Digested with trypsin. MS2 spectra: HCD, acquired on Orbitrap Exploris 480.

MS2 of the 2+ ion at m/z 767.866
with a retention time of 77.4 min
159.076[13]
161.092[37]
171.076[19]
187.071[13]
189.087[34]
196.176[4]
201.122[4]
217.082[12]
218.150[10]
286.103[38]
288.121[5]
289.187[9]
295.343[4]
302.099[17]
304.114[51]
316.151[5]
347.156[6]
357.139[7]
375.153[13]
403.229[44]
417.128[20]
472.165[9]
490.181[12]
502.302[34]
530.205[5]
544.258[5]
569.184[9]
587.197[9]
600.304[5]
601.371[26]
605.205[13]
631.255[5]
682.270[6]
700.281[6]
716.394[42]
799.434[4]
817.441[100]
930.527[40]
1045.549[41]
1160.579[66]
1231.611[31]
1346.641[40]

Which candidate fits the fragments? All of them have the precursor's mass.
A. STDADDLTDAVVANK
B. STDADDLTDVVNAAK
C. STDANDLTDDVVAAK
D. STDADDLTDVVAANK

Selected: B, STDADDLTDVVNAAK.

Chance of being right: 99%
Assignments: 817.441 = y8, 1160.579 = y11, 304.114 = b3, 403.229 = y4, 716.394 = y7, 1045.549 = y10, 1346.641 = y13, 930.527 = y9, 286.103 = b3-H2O, 161.092 = a2, 502.302 = y5, 189.087 = b2, 1231.611 = y12, 601.371 = y6, 417.128 = internal DADD, 171.076 = b2-H2O, 302.099 = internal DAD, 375.153 = b4, 605.205 = b6, 187.071 = internal DA, 159.076 = internal DA-CO, 217.082 = internal TD, 490.181 = b5, 218.150 = y2, 587.197 = b6-H2O, 472.165 = b5-H2O, 289.187 = y3, 357.139 = b4-H2O, 700.281 = b7-H2O, 347.156 = a4, 316.151 = internal TDV, 288.121 = internal TDA, 201.122 = y2-NH3, 799.434 = y8-H2O